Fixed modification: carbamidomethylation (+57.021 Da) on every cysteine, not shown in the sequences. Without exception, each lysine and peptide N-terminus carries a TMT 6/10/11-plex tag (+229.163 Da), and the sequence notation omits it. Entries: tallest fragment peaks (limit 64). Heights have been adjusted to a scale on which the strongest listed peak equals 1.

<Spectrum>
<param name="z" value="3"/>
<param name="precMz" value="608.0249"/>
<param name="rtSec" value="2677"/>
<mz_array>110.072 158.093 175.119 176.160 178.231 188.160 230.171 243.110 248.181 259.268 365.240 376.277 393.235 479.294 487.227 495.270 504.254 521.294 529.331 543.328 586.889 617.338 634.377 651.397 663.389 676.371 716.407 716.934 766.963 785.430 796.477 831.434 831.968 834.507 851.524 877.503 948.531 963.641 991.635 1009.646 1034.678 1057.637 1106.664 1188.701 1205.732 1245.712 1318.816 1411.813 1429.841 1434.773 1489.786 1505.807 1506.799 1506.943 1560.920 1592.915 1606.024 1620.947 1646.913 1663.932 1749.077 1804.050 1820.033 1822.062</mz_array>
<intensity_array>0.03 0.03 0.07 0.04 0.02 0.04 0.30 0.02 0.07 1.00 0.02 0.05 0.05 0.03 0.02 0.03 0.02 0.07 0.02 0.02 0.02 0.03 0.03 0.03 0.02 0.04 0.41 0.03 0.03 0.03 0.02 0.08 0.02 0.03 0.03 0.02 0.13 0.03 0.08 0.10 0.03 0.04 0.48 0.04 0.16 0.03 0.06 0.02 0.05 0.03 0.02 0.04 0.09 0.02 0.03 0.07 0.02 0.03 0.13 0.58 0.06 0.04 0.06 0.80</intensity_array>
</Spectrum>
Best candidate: YQIKDVINQSR
Posterior probability: 99%
Modifications: only the fixed ones
Chemical formula: C75[13C]8H138N20[15N]2O23
Calculated mass: 1821.0514 Da
Precursor error: +0.8 ppm
Bonds covered: 10 of 10
Order not fixed by the main ion series: none
Labelled peaks: 158.093 [y1-NH3]; 175.119 [y1]; 230.171 [tag ion]; 365.240 [a1]; 393.235 [b1]; 487.227 [y4-NH3]; 504.254 [y4]; 521.294 [b2]; 617.338 [y5]; 634.377 [b3]; 651.397 [y9(2+)]; 716.407 [y6]; 716.934 [b8(2+)]; 831.434 [y7]; 963.641 [a4]; 991.635 [b4]; 1106.664 [b5]; 1188.701 [y8]; 1205.732 [b6]; 1318.816 [b7]; 1429.841 [y10]; 1560.920 [b9]; 1822.062 [parent]

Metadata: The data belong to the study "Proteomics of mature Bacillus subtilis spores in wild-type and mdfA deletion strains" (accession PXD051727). This sample is of Bacillus subtilis PY79 origin. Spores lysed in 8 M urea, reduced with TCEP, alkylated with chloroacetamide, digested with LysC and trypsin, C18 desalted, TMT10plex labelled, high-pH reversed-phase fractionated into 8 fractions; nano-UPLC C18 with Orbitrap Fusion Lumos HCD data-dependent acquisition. Proteolysis was carried out with trypsin.